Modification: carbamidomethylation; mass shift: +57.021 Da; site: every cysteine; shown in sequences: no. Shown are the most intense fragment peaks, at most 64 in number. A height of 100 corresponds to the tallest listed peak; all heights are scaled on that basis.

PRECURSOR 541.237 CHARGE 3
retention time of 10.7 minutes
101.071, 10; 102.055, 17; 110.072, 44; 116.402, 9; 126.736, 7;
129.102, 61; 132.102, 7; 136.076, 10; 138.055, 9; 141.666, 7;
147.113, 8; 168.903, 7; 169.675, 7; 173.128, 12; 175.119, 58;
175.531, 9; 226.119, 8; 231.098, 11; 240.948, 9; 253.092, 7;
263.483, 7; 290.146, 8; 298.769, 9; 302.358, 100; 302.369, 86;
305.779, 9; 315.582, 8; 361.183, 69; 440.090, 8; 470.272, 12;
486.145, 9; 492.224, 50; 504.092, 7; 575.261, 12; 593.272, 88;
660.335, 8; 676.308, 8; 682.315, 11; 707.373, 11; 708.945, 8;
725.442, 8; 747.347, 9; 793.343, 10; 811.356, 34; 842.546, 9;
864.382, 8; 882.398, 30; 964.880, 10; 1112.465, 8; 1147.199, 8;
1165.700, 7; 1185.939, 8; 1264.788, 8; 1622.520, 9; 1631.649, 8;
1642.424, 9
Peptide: VTHDQTEAM[+15.9949]TMADR (99%)
Mods: oxidation on M9
Monoisotopic mass: 1620.6872 Da
Intensity explained: 49%
Bond coverage: 8 of 13
Measured neutral mass: 1620.689 Da
Peptide ends: one end was not made by the enzyme
Residues whose order the peaks leave open: V1-T6
Fragment ions: 175.12 [y1]; 290.15 [y2]; 361.18 [y3]; 492.22 [y4]; 593.27 [y5]; 682.32 [b6]; 811.36 [b7]; 882.40 [b8]; 575.26 [y5-H2O]; 676.31 [y6-CH4SO]; 747.35 [y7-CH4SO]; 793.34 [b7-H2O]; 864.38 [b8-H2O]; 1112.47 [b10-H2O]; 173.13 [a2]; 231.10 [internal TE]; 253.09 [internal HD]; 101.07 [imm(Q)]; 102.06 [imm(E)]; 110.07 [imm(H)]

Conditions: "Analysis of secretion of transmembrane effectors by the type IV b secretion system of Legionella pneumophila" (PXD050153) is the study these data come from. Sample organism: Legionella pneumophila. Peptides were produced with trypsin as the protease. Mass spectrometer Q Exactive, fragmentation HCD.